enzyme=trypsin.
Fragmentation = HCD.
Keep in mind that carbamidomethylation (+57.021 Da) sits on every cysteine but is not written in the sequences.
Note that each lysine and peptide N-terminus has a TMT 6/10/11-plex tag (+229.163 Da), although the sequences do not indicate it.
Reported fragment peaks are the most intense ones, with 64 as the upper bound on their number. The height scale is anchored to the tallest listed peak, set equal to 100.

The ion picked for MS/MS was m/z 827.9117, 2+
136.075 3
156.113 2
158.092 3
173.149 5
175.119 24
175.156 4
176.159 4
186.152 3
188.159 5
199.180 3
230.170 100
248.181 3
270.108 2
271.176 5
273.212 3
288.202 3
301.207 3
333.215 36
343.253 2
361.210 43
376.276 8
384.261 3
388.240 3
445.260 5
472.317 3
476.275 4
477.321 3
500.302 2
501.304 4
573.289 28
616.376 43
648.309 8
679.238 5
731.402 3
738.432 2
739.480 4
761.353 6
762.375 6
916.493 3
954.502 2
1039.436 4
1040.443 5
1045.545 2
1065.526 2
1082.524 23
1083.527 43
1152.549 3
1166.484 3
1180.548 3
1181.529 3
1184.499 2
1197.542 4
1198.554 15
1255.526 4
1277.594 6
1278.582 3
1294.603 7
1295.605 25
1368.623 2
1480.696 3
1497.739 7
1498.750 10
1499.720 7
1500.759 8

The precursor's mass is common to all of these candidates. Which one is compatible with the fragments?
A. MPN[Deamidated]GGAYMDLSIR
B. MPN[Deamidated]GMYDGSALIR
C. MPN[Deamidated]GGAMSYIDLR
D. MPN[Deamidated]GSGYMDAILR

B fits best. Counting the matched b and y ions gives 8 for A, 13 for B, 8 for C and 9 for D.

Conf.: confident
Ions assigned: 230.170 -> tag ion, 361.210 -> b1, 616.376 -> y6, 333.215 -> a1, 573.289 -> b3, 175.119 -> y1, 1082.524 -> y10, 1294.603 -> y12, 761.353 -> b5, 271.176 -> y2-NH3, 679.238 -> internal PN[Deamidated]GMYD, 1197.542 -> y11, 1039.436 -> b7, 136.075 -> imm(Y), 731.402 -> y7, 158.092 -> y1-NH3, 384.261 -> y3-NH3, 472.317 -> y4, 288.202 -> y2, 1480.696 -> b12, 270.108 -> internal PN[Deamidated]G